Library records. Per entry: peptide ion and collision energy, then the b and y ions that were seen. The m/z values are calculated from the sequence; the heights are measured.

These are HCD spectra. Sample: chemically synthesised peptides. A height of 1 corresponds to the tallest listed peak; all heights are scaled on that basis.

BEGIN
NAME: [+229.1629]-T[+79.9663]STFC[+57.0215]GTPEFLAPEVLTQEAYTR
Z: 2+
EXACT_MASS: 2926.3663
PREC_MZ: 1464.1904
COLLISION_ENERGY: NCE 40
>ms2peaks
175.119 : 0.390 = y1
276.167 : 0.130 = y2
411.184 : 0.380 = b1
498.216 : 0.060 = b2
510.267 : 0.720 = y4
639.310 : 0.160 = y5
746.332 : 0.090 = b4
767.368 : 0.240 = y6
868.416 : 0.340 = y7
906.363 : 0.080 = b5
981.500 : 0.320 = y8
1080.568 : 0.360 = y9
1209.611 : 0.120 = y10
1306.664 : 1.000 = y11
1377.701 : 0.510 = y12
1490.785 : 0.200 = y13
1637.853 : 0.110 = y14
1863.949 : 0.280 = y16
END

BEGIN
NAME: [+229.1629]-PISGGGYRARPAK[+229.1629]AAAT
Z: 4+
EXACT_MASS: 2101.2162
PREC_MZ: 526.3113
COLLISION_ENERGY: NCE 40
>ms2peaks
120.066 : 0.655 = y1
191.103 : 0.207 = y2
327.223 : 0.138 = b1
415.574 : 0.345 = b10(3+)
440.307 : 1.000 = b2
527.339 : 0.379 = b3
543.335 : 0.586 = y9(2+)
544.806 : 0.103 = b9(2+)
554.979 : 0.207 = y15(3+)
584.361 : 0.310 = b4
592.674 : 0.345 = y16(3+)
638.048 : 0.241 = b15(3+)
641.382 : 0.310 = b5
698.403 : 0.655 = b6
706.902 : 0.207 = b12(2+)
788.449 : 0.207 = y14(2+)
831.966 : 0.552 = y15(2+)
858.525 : 0.414 = y7
888.508 : 0.345 = y16(2+)
END

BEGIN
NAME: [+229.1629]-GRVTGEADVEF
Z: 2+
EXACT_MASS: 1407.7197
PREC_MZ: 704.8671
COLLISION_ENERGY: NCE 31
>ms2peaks
166.086 : 0.060 = y1
295.129 : 0.010 = y2
415.240 : 0.040 = b6(2+)
443.293 : 0.010 = b2
450.759 : 0.020 = b7(2+)
508.272 : 1.000 = b8(2+)
557.806 : 0.170 = b9(2+)
622.328 : 0.430 = b10(2+)
709.304 : 0.010 = y6
829.473 : 0.030 = b6
900.510 : 0.020 = b7
1015.537 : 0.210 = b8
1114.605 : 0.040 = b9
1243.648 : 0.030 = b10
END

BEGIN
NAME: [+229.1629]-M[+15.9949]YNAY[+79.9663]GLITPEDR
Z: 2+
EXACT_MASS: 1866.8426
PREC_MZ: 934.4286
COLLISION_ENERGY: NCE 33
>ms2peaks
175.119 : 0.960 = y1
290.146 : 0.540 = y2
377.206 : 0.330 = b1
419.188 : 0.030 = y3
516.241 : 1.000 = y4
540.269 : 0.150 = b2
617.289 : 0.660 = y5
654.312 : 0.140 = b3
725.349 : 0.080 = b4
730.373 : 0.180 = y6
843.457 : 0.050 = y7
900.479 : 0.190 = y8
968.379 : 0.070 = b5
1025.400 : 0.070 = b6
1138.484 : 0.130 = b7
1143.508 : 0.110 = y9
1214.545 : 0.190 = y10
1251.568 : 0.160 = b8
1328.588 : 0.160 = y11
1352.616 : 0.040 = b9
1491.652 : 0.220 = y12
1693.738 : 0.080 = b12
END

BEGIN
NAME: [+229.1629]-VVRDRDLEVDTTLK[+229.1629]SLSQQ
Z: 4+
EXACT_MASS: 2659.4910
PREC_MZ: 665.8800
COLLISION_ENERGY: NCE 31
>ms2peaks
147.076 : 0.773 = y1
275.135 : 0.147 = y2
324.193 : 0.120 = b6(3+)
350.221 : 0.027 = b4(2+)
362.167 : 0.200 = y3
404.901 : 0.053 = b8(3+)
428.272 : 0.067 = b5(2+)
437.924 : 0.027 = b9(3+)
475.251 : 0.027 = y4
476.267 : 0.520 = b10(3+)
485.785 : 0.240 = b6(2+)
509.949 : 0.093 = b11(3+)
542.327 : 0.013 = b7(2+)
543.632 : 0.173 = b12(3+)
562.283 : 0.053 = y5
567.340 : 0.013 = y8(2+)
581.326 : 0.093 = b13(3+)
606.849 : 0.080 = b8(2+)
617.864 : 0.013 = y9(2+)
656.383 : 0.040 = b9(2+)
699.435 : 0.067 = b4
700.412 : 1.000 = b14(3+)
713.896 : 0.387 = b10(2+)
729.423 : 0.626 = b15(3+)
764.420 : 0.053 = b11(2+)
767.118 : 0.960 = b16(3+)
796.128 : 0.507 = b17(3+)
814.944 : 0.093 = b12(2+)
838.815 : 0.440 = b18(3+)
871.486 : 0.027 = b13(2+)
919.541 : 0.080 = y6
1032.625 : 0.027 = y7
1234.720 : 0.013 = y9
END

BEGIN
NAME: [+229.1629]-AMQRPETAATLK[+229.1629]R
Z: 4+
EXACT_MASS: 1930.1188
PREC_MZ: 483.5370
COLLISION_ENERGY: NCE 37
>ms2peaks
175.119 : 0.410 = y1
266.692 : 0.010 = y2(2+)
301.207 : 0.160 = b1
323.234 : 0.020 = y3(2+)
358.707 : 0.340 = b4(2+)
373.758 : 0.020 = y4(2+)
405.913 : 0.080 = y9(3+)
409.276 : 0.050 = y5(2+)
432.248 : 0.340 = b2
444.795 : 0.110 = y6(2+)
457.947 : 0.020 = y10(3+)
471.755 : 0.130 = b6(2+)
495.319 : 0.350 = y7(2+)
500.633 : 0.020 = y11(3+)
522.279 : 0.110 = b7(2+)
544.314 : 0.150 = y12(3+)
557.797 : 0.230 = b8(2+)
559.840 : 0.200 = y8(2+)
560.306 : 0.190 = b3
586.343 : 0.540 = b12(3+)
608.367 : 1.000 = y9(2+)
643.840 : 0.200 = b10(2+)
700.382 : 0.100 = b11(2+)
815.967 : 0.010 = y12(2+)
817.546 : 0.020 = y5
888.583 : 0.010 = y6
989.630 : 0.020 = y7
1118.673 : 0.010 = y8
END

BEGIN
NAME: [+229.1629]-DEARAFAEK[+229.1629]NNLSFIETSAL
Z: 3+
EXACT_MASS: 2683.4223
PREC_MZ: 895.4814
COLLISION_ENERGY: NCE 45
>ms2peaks
132.102 : 0.690 = y1
203.139 : 0.340 = y2
345.197 : 1.000 = b1
351.193 : 0.210 = b4(2+)
386.711 : 0.040 = b5(2+)
460.245 : 0.070 = b6(2+)
474.240 : 0.600 = b2
495.764 : 0.050 = b7(2+)
545.277 : 0.260 = b3
560.285 : 0.190 = b8(2+)
701.378 : 0.130 = b4
738.914 : 0.080 = b9(2+)
772.415 : 0.080 = b5
795.936 : 0.150 = b10(2+)
852.957 : 0.510 = b11(2+)
909.499 : 0.130 = b12(2+)
919.484 : 0.050 = b6
953.015 : 0.130 = b13(2+)
990.521 : 0.080 = b7
1026.549 : 0.040 = b14(2+)
1119.563 : 0.170 = b8
END

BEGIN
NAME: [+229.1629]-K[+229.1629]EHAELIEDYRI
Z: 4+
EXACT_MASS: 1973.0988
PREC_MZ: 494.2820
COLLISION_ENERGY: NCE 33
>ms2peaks
132.102 : 0.010 = y1
285.181 : 0.060 = b3(3+)
288.203 : 0.020 = y2
294.218 : 0.010 = b1(2+)
308.860 : 0.070 = b4(3+)
351.875 : 0.350 = b5(3+)
358.739 : 0.070 = b2(2+)
389.569 : 0.180 = b6(3+)
404.714 : 0.020 = y6(2+)
427.268 : 0.350 = b3(2+)
451.266 : 0.400 = y3
462.787 : 0.190 = b4(2+)
527.308 : 1.000 = b5(2+)
566.293 : 0.150 = y4
583.850 : 0.610 = b6(2+)
640.392 : 0.050 = b7(2+)
695.336 : 0.390 = y5
762.427 : 0.010 = b9(2+)
808.420 : 0.130 = y6
921.504 : 0.050 = y7
END

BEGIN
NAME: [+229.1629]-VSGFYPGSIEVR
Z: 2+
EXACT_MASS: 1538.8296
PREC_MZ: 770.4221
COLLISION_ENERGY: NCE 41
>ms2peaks
175.119 : 0.970 = y1
274.187 : 1.000 = y2
329.239 : 0.490 = b1
403.230 : 0.050 = y3
416.271 : 0.190 = b2
473.292 : 0.350 = b3
516.314 : 0.070 = y4
603.346 : 0.060 = y5
620.361 : 0.780 = b4
660.367 : 0.060 = y6
757.420 : 0.380 = y7
783.424 : 0.760 = b5
920.484 : 0.130 = y8
937.498 : 0.060 = b7
1024.530 : 0.130 = b8
1067.552 : 0.040 = y9
1124.573 : 0.090 = y10
1137.614 : 0.050 = b9
1211.605 : 0.250 = y11
1266.657 : 0.050 = b10
1365.725 : 0.050 = b11
END

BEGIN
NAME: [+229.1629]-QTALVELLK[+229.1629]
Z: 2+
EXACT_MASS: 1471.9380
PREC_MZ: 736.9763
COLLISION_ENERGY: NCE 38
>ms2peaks
358.229 : 1.000 = b1
459.276 : 0.530 = b2
489.360 : 0.450 = y2
530.314 : 0.840 = b3
602.444 : 0.440 = y3
643.398 : 0.950 = b4
731.486 : 0.690 = y4
742.466 : 0.670 = b5
830.555 : 0.510 = y5
871.509 : 0.730 = b6
943.639 : 0.280 = y6
984.593 : 0.490 = b7
1014.676 : 0.250 = y7
1115.724 : 0.410 = y8
END

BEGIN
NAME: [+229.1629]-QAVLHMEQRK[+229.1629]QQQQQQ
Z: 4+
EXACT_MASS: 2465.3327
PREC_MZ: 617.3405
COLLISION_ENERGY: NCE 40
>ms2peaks
147.076 : 0.200 = y1
275.135 : 0.020 = y2
358.229 : 0.340 = b1
389.742 : 0.180 = b5(2+)
429.266 : 0.900 = b2
455.263 : 0.030 = b6(2+)
519.784 : 0.050 = b7(2+)
528.334 : 1.000 = b3
560.664 : 0.030 = b10(3+)
583.813 : 0.010 = b8(2+)
603.350 : 0.050 = b11(3+)
641.418 : 0.750 = b4
646.037 : 0.110 = b12(3+)
650.868 : 0.030 = y8(2+)
661.864 : 0.020 = b9(2+)
688.723 : 0.140 = b13(3+)
714.897 : 0.040 = y9(2+)
731.409 : 0.130 = b14(3+)
774.095 : 0.040 = b15(3+)
778.477 : 0.050 = b5
779.418 : 0.070 = y10(2+)
844.939 : 0.150 = y11(2+)
904.522 : 0.020 = b11(2+)
913.468 : 0.070 = y12(2+)
970.010 : 0.020 = y13(2+)
1019.544 : 0.020 = y14(2+)
1038.560 : 0.020 = b7
END

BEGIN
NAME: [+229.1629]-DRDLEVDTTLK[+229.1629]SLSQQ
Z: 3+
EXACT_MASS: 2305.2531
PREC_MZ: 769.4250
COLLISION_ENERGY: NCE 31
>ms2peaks
147.076 : 0.440 = y1
251.153 : 0.040 = b2(2+)
275.135 : 0.070 = y2
308.666 : 0.290 = b3(2+)
345.197 : 0.050 = b1
362.167 : 0.130 = y3
365.208 : 0.020 = b4(2+)
429.730 : 0.180 = b5(2+)
479.264 : 0.080 = b6(2+)
501.298 : 0.030 = b2
536.777 : 1.000 = b7(2+)
562.283 : 0.030 = y5
587.301 : 0.150 = b8(2+)
616.325 : 0.080 = b3
637.825 : 0.150 = b9(2+)
694.367 : 0.080 = b10(2+)
858.452 : 0.060 = b5
872.996 : 0.280 = b11(2+)
916.512 : 0.200 = b12(2+)
919.541 : 0.180 = y6
957.520 : 0.040 = b6
973.054 : 0.190 = b13(2+)
981.539 : 0.040 = y15(2+)
1016.570 : 0.170 = b14(2+)
1032.625 : 0.100 = y7
1072.547 : 0.120 = b7
1080.599 : 0.140 = b15(2+)
1234.720 : 0.150 = y9
1349.747 : 0.030 = y10
1387.727 : 0.030 = b10
END

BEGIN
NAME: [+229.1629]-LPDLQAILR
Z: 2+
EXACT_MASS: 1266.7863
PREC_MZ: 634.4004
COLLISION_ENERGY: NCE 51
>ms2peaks
175.119 : 0.750 = y1
288.203 : 0.110 = y2
343.254 : 0.550 = b1
401.287 : 0.050 = y3
440.307 : 0.020 = b2
472.324 : 0.070 = y4
555.334 : 1.000 = b3
600.383 : 0.030 = y5
668.418 : 0.210 = b4
713.467 : 0.290 = y6
796.477 : 0.150 = b5
828.494 : 0.030 = y7
867.514 : 0.030 = b6
925.547 : 0.060 = y8
END